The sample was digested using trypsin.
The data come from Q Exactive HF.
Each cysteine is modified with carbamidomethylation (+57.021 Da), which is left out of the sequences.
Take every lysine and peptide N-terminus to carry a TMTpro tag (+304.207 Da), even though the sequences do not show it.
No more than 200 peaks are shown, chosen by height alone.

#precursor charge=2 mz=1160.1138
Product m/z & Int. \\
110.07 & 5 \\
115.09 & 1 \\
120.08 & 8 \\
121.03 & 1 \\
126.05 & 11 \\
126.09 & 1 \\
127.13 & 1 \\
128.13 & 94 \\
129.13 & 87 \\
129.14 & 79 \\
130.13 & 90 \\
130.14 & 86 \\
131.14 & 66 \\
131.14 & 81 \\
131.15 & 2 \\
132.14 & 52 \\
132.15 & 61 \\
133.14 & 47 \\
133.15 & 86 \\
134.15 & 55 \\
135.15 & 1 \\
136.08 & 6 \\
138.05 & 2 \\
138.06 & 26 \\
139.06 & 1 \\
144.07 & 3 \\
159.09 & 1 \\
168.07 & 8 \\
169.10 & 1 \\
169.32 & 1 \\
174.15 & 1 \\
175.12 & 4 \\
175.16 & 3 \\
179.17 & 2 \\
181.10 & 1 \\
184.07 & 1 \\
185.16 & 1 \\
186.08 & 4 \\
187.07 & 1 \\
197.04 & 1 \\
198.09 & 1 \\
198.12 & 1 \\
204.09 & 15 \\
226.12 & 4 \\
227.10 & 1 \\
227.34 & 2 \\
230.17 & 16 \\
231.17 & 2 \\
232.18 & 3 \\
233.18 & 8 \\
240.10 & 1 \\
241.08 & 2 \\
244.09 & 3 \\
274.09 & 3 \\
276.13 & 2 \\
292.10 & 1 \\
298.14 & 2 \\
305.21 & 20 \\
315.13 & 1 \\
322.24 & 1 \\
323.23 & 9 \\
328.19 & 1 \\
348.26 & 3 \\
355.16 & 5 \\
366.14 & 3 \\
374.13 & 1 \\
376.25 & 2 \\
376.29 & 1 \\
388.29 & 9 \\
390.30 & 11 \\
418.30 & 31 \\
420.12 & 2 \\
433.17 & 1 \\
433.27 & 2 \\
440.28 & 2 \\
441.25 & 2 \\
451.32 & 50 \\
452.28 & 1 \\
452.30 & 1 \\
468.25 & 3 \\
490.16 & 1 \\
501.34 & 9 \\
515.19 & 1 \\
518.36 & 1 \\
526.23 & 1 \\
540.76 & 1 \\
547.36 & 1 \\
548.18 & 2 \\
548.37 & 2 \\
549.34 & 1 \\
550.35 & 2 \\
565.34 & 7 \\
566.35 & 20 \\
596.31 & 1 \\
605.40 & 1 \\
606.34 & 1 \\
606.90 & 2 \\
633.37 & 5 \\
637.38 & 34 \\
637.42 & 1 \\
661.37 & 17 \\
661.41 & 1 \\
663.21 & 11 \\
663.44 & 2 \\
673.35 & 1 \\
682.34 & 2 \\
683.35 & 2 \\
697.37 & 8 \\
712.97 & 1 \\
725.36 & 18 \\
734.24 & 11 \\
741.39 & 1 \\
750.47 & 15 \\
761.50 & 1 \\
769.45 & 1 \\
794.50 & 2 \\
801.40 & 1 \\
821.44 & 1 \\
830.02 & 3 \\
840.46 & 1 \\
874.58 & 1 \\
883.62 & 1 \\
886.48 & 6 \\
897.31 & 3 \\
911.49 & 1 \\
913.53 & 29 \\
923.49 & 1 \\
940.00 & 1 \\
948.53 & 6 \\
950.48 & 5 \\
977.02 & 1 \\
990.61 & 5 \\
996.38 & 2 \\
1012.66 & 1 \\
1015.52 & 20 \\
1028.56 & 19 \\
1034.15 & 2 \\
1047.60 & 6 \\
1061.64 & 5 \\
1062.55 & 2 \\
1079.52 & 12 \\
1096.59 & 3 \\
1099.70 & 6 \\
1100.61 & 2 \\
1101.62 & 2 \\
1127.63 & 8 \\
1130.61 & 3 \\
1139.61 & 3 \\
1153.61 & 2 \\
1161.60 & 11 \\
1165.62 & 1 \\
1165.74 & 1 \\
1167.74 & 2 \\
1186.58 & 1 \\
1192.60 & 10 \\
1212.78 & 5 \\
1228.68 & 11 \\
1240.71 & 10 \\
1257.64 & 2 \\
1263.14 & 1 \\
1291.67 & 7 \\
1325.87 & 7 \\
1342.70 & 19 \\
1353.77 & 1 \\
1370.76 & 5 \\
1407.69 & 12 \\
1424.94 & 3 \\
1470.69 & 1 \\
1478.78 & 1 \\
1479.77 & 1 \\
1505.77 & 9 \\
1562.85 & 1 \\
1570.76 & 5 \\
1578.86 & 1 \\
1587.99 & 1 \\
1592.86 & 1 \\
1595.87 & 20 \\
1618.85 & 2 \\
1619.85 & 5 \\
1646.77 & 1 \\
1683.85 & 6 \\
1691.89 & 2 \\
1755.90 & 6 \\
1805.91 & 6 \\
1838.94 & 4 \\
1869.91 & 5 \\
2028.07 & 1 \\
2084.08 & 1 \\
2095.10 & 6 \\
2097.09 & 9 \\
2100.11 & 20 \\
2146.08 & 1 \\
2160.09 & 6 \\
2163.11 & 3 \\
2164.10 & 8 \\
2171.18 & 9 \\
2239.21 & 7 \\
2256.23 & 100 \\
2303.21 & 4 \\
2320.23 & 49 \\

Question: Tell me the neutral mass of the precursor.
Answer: (m/z − 1.00728) × 2 = 2318.213 Da.

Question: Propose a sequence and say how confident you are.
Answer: {"LM(ox)CPQEIVDYIADK": 0.99}

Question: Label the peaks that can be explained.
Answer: 127.13 reporter, 128.13 reporter, 129.13 reporter, 129.14 reporter, 130.13 reporter, 130.14 reporter, 131.14 reporter, 131.14 reporter, 131.15 reporter, 132.14 reporter, 132.15 reporter, 133.14 reporter, 133.15 reporter, 134.15 reporter, 135.15 reporter, 136.08 Y immonium, 305.21 intact tag, 328.19 internal-IVD, 355.16 internal-PQE, 390.30 a1, 418.30 b1, 451.32 y1, 468.25 internal-PQEI, 501.34 b2-64, 515.19 internal-CPQE, 565.34 b2, 566.35 y2, 637.38 y3, 661.37 b3-64, 682.34 internal-PQEIVD, 697.37 a3, 725.36 b3, 750.47 y4, 886.48 b5-64, 913.53 y5, 950.48 b5, 1015.52 b6-64, 1028.56 y6, 1079.52 b6, 1127.63 y7, 1192.60 b7, 1240.71 y8, 1291.67 b8, 1342.70 b9-64, 1505.77 b10-64, 1618.85 b11-64